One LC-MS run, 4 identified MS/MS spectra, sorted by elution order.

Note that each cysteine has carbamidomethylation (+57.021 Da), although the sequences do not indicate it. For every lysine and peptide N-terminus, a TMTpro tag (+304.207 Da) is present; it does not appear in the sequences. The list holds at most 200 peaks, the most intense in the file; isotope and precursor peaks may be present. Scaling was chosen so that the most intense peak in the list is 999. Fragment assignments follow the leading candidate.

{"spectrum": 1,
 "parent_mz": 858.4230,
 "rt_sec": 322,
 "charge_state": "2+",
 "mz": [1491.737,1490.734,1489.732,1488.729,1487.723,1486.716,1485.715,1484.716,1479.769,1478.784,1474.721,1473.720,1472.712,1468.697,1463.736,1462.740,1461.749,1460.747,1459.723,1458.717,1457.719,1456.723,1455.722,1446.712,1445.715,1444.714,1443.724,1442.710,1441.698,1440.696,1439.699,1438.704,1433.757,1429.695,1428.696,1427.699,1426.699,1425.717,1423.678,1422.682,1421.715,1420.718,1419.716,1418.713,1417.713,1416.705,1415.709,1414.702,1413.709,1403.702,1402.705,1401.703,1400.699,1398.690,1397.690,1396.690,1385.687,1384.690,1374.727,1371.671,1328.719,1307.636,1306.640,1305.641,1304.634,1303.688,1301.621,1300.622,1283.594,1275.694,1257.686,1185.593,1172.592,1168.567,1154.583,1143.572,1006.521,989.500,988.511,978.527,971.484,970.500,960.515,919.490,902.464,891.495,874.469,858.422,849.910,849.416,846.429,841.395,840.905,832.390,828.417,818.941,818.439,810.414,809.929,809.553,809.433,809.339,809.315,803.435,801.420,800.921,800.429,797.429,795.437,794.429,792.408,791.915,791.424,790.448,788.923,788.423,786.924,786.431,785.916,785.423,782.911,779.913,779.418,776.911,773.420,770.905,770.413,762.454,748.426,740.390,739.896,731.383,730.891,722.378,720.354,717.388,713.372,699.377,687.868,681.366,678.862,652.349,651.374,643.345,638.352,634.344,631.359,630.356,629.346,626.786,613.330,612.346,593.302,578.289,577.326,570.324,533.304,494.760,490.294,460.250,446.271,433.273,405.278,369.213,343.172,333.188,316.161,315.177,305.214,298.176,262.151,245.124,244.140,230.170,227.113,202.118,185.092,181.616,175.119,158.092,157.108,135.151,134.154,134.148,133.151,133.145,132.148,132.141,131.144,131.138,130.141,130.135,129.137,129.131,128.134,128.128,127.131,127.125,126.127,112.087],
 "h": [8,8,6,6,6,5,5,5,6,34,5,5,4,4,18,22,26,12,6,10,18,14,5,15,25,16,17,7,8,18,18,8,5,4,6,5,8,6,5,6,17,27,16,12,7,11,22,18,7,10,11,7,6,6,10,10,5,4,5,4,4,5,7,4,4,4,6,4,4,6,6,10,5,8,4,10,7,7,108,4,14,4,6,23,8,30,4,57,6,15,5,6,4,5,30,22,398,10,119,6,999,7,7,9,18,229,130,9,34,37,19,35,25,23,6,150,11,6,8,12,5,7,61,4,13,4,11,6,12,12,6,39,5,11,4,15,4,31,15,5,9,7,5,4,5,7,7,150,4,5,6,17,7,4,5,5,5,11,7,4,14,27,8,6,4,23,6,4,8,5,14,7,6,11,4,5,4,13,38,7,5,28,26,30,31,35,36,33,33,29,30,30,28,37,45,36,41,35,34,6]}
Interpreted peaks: 112.087 = immonium R-17 | 126.127 = tag reporter | 127.125 = tag reporter | 127.131 = tag reporter | 128.128 = tag reporter | 128.134 = tag reporter | 129.131 = tag reporter | 129.137 = tag reporter | 130.135 = tag reporter | 130.141 = tag reporter | 131.138 = tag reporter | 131.144 = tag reporter | 132.141 = tag reporter | 132.148 = tag reporter | 133.145 = tag reporter | 133.151 = tag reporter | 134.148 = tag reporter | 134.154 = tag reporter | 135.151 = tag reporter | 157.108 = y1-18 | 158.092 = y1-17 | 175.119 = y1 | 185.092 = int(PS) | 244.140 = y2-18 | 245.124 = y2-17 | 262.151 = y2 | 298.176 = int(PSL) | 305.214 = whole tag | 315.177 = y3-18 | 316.161 = y3-17 | 333.188 = y3 | 343.172 = int(GRE) | 369.213 = int(PSLA) | 405.278 = a1 | 433.273 = b1 | 446.271 = y4 | 460.250 = b6^2 | 490.294 = b2 | 494.760 = b7-98^2 | 533.304 = y5 | 577.326 = b3 | 593.302 = y12-98^2 | 612.346 = y6-18 | 613.330 = y6-17 | 626.786 = b9-18^2 | 630.356 = y6 | 631.359 = y6 iso1 | 634.344 = b4 | 643.345 = b10-98^2 | 678.862 = b11-98^2 | 699.377 = y7-98 | 722.378 = b12-98^2 | 762.454 = a5 | 773.420 = b5-17 | 790.448 = b5 | 809.433 = precursor-98^2 | 809.929 = precursor-98^2 iso1 | 828.417 = y8-98 | 849.416 = precursor-18^2 | 849.910 = precursor-18^2 iso1 | 858.422 = precursor^2 | 891.495 = a6 | 902.464 = b6-17 | 919.490 = b6 | 988.511 = b7-98 | 1172.592 = b9-98 | 1185.593 = y12-98
Peptide: QGSGRES(ph)PSLASR
Certainty: 99%
Competing matches: none

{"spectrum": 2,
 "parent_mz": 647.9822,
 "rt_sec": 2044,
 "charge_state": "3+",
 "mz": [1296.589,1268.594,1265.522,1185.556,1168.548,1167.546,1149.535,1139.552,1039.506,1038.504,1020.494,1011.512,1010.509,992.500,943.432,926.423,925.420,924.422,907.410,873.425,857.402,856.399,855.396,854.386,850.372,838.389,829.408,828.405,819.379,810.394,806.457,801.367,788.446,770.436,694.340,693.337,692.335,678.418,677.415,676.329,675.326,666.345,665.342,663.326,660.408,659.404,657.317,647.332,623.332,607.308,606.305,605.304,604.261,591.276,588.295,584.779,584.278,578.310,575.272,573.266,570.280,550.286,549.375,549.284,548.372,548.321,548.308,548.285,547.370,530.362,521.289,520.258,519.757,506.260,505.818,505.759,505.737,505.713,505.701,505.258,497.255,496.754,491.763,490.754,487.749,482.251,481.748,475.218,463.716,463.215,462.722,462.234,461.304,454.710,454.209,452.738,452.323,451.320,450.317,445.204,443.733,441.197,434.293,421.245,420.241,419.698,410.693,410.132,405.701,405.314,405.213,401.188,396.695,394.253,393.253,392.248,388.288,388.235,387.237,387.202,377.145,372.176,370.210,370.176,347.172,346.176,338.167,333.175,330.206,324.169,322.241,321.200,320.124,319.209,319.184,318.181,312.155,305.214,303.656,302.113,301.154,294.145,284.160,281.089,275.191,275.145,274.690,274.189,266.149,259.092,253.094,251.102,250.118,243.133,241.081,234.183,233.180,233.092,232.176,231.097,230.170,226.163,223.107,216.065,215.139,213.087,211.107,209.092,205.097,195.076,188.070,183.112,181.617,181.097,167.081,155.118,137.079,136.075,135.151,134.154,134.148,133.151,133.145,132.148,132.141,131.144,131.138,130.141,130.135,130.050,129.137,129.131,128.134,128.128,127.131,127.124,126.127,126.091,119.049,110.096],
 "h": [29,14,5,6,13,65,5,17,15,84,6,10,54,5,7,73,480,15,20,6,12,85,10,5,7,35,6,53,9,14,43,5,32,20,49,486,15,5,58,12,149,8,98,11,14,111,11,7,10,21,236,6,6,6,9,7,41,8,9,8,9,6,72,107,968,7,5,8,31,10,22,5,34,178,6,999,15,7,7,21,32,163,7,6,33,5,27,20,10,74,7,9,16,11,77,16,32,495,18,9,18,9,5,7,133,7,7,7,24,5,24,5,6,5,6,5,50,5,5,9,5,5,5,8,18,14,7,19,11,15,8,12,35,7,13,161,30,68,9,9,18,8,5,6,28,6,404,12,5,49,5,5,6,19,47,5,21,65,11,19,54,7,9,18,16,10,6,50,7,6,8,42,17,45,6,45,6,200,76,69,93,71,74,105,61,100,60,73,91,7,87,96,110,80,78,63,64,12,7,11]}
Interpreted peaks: 126.127 = tag reporter | 127.124 = tag reporter | 127.131 = tag reporter | 128.128 = tag reporter | 128.134 = tag reporter | 129.131 = tag reporter | 129.137 = tag reporter | 130.135 = tag reporter | 130.141 = tag reporter | 131.138 = tag reporter | 131.144 = tag reporter | 132.141 = tag reporter | 132.148 = tag reporter | 133.145 = tag reporter | 133.151 = tag reporter | 134.148 = tag reporter | 134.154 = tag reporter | 135.151 = tag reporter | 136.075 = immonium Y | 137.079 = immonium Y iso1 | 215.139 = int(LE-28) | 223.107 = int(SY-28) | 226.163 = y1^2 | 231.097 = int(EE-28) | 233.092 = int(SY-18) | 241.081 = int(EE-18) | 243.133 = int(LE) | 251.102 = int(SY) | 253.094 = int(S(ph)L-28) | 259.092 = int(EE) | 274.690 = y2^2 | 275.191 = y2^2 iso1 | 281.089 = int(S(ph)L) | 305.214 = whole tag | 330.206 = y3-18^2 | 372.176 = int(LEE) | 392.248 = a1 | 410.132 = int(S(ph)LE) | 420.241 = b1 | 421.245 = b1 iso1 | 434.293 = y1-17 | 451.320 = y1 | 452.323 = y1 iso1 | 521.289 = a2 | 530.362 = y2-18 | 548.372 = y2 | 549.284 = b2 | 549.375 = y2 iso1 | 550.286 = b2 iso1 | 578.310 = a3 | 588.295 = b3-18 | 606.305 = b3 | 607.308 = b3 iso1 | 659.404 = y3-18 | 660.408 = y3-18 iso1 | 665.342 = a4 | 666.345 = a4 iso1 | 675.326 = b4-18 | 676.329 = b4-18 iso1 | 677.415 = y3 | 678.418 = y3 iso1 | 693.337 = b4 | 694.340 = b4 iso1 | 788.446 = y4-18 | 806.457 = y4 | 828.405 = a5 | 829.408 = a5 iso1 | 838.389 = b5-18 | 856.399 = b5 | 857.402 = b5 iso1 | 925.420 = b6-98 | 926.423 = b6-98 iso1 | 1038.504 = b7-98 | 1039.506 = b7-98 iso1 | 1167.546 = b8-98 | 1168.548 = b8-98 iso1 | 1265.522 = b8 | 1296.589 = b9-98
Peptide: DEGSYS(ph)LEEPK
Certainty: 99%
Competing matches: none

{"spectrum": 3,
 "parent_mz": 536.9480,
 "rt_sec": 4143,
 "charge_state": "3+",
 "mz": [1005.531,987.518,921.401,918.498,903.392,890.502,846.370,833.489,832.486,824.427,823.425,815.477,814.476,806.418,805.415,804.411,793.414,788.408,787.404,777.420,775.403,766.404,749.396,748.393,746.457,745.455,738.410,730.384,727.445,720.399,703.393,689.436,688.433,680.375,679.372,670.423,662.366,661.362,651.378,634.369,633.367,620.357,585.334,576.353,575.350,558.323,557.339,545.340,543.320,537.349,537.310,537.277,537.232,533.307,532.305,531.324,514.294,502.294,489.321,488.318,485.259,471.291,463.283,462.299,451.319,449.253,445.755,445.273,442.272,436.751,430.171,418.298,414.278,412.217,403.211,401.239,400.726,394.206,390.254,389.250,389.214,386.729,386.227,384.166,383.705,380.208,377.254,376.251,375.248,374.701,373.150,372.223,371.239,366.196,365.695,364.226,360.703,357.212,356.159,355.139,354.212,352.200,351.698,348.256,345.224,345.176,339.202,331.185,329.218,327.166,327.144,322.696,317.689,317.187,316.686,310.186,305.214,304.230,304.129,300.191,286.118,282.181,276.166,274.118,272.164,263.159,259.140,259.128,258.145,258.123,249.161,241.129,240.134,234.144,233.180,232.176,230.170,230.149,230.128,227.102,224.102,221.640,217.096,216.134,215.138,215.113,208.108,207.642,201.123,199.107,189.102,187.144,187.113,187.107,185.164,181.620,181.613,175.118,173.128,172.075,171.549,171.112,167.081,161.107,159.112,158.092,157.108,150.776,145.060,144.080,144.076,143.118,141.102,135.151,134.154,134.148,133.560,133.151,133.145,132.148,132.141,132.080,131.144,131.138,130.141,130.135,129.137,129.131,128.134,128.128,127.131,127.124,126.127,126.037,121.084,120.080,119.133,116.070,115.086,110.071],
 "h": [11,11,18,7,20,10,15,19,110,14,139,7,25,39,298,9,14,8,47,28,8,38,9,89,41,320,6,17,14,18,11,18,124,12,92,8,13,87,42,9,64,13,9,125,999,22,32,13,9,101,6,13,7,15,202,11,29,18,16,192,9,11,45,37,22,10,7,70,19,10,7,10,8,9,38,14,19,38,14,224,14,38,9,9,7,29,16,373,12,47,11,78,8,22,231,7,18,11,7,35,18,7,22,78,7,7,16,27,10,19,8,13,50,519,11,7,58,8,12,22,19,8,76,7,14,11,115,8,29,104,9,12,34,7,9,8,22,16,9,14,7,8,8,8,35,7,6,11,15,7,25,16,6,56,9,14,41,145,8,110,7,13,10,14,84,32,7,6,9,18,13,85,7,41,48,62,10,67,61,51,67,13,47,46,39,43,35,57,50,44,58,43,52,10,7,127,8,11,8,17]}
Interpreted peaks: 120.080 = immonium F | 121.084 = immonium F iso1 | 126.127 = tag reporter | 127.124 = tag reporter | 127.131 = tag reporter | 128.128 = tag reporter | 128.134 = tag reporter | 129.131 = tag reporter | 129.137 = tag reporter | 130.135 = tag reporter | 130.141 = tag reporter | 131.138 = tag reporter | 131.144 = tag reporter | 132.141 = tag reporter | 132.148 = tag reporter | 133.145 = tag reporter | 133.151 = tag reporter | 134.148 = tag reporter | 134.154 = tag reporter | 135.151 = tag reporter | 143.118 = int(GI-28) | 145.060 = int(SG) | 157.108 = y1-18 | 158.092 = y1-17 | 159.112 = int(SV-28) | 171.112 = int(GI) | 173.128 = int(IS-28) | 175.118 = y1 | 187.107 = int(SV) | 187.144 = int(LT-28) | 201.123 = int(IS) | 215.138 = int(LT) | 240.134 = int(SGI-18) | 258.145 = int(SGI) | 259.140 = y2-17 | 276.166 = y2 | 282.181 = int(ISV-18) | 300.191 = int(ISV) | 305.214 = whole tag | 345.176 = int(SGIS) | 348.256 = a1 | 357.212 = int(GISV) | 364.226 = y7-18^2 | 371.239 = y3-18 | 372.223 = y3-17 | 376.251 = b1 | 377.254 = b1 iso1 | 389.250 = y3 | 390.254 = y3 iso1 | 401.239 = int(SVLT) | 445.273 = b2-18 | 463.283 = b2 | 471.291 = y4-17 | 488.318 = y4 | 489.321 = y4 iso1 | 532.305 = b3-98 | 533.307 = b3-98 iso1 | 557.339 = y5-18 | 558.323 = y5-17 | 575.350 = y5 | 576.353 = y5 iso1 | 670.423 = y6-18 | 679.372 = b4-98 | 680.375 = b4-98 iso1 | 688.433 = y6 | 689.436 = y6 iso1 | 727.445 = y7-18 | 745.455 = y7 | 746.457 = y7 iso1 | 766.404 = b5-98 | 814.476 = y8-18 | 815.477 = y8-18 iso1 | 823.425 = b6-98 | 824.427 = b6-98 iso1 | 832.486 = y8 | 833.489 = y8 iso1 | 846.370 = b5-18 | 903.392 = b6-18 | 921.401 = b6
Peptide: ASS(ph)FSGISVLTR
Certainty: 95%
Competing matches: none

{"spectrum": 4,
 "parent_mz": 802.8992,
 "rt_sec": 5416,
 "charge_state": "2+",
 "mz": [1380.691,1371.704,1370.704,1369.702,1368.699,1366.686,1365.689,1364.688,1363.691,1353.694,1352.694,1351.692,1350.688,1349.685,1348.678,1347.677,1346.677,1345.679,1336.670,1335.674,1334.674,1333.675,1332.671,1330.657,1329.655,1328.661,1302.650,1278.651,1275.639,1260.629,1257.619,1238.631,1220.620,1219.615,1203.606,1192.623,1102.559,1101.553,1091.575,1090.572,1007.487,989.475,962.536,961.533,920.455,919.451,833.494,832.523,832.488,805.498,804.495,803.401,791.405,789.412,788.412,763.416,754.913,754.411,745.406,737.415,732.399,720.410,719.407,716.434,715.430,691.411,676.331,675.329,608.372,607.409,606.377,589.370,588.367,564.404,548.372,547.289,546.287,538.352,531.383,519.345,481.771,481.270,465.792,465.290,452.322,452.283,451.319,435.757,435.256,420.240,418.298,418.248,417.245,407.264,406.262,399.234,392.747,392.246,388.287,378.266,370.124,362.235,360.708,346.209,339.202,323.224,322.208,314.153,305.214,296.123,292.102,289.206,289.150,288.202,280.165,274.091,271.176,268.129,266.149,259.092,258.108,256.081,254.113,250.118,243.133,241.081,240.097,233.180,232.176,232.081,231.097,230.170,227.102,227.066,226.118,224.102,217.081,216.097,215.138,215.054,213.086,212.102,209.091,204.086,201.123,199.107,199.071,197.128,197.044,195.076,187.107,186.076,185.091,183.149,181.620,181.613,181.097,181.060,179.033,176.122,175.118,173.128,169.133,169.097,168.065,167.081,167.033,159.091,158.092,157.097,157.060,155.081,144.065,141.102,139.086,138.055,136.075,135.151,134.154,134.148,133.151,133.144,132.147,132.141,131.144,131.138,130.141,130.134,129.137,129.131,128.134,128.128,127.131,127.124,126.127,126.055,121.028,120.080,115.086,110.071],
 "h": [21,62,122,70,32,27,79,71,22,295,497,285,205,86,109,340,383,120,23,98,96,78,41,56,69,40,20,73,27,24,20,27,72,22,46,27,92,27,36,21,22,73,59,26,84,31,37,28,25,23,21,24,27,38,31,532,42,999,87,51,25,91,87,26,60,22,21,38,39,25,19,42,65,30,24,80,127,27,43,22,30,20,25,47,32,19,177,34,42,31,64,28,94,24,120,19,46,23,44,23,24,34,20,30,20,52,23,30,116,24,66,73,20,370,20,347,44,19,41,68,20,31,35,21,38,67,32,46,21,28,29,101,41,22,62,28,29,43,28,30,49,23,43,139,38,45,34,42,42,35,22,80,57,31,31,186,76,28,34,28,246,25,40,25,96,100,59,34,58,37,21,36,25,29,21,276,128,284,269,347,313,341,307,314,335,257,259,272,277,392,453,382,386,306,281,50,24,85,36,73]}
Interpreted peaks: 126.127 = tag reporter | 127.124 = tag reporter | 127.131 = tag reporter | 128.128 = tag reporter | 128.134 = tag reporter | 129.131 = tag reporter | 129.137 = tag reporter | 130.134 = tag reporter | 130.141 = tag reporter | 131.138 = tag reporter | 131.144 = tag reporter | 132.141 = tag reporter | 132.147 = tag reporter | 133.144 = tag reporter | 133.151 = tag reporter | 134.148 = tag reporter | 134.154 = tag reporter | 135.151 = tag reporter | 158.092 = y1-17 | 175.118 = y1 | 176.122 = y1 iso1 | 271.176 = y2-17 | 288.202 = y2 | 289.206 = y2 iso1 | 305.214 = whole tag | 378.266 = a1 | 399.234 = y3-18 | 406.262 = b1 | 407.264 = b1 iso1 | 417.245 = y3 | 418.248 = y3 iso1 | 519.345 = b2 | 546.287 = y4 | 547.289 = y4 iso1 | 588.367 = b3-98 | 589.370 = b3-98 iso1 | 675.329 = y5 | 676.331 = y5 iso1 | 719.407 = b4-98 | 788.412 = y6 | 832.488 = b5-98 | 919.451 = y7 | 961.533 = b6-98 | 1090.572 = b7-98 | 1101.553 = y9-98 | 1219.615 = b8-98
Peptide: TLS(ph)MIEEEIR
Certainty: 90%
Competing matches: none

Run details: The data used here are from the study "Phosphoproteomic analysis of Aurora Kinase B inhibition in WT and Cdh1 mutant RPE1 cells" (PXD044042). The origin of the sample is Homo sapiens. The study asks how inhibition of Aurora kinase B with barasertib changes protein phosphorylation in wild-type and Cdh1 mutant RPE1 cells. Conditions were multiplexed with TMT16 labelling, and phosphopeptides were enriched and analysed; both runs hold the pooled labelled mix. The sample: strain: RPE1; material: cells; tmt mix: wild type and Cdh1 mutant, barasertib and untreated. Digestion was done with trypsin. Setup: Orbitrap Eclipse, HCD.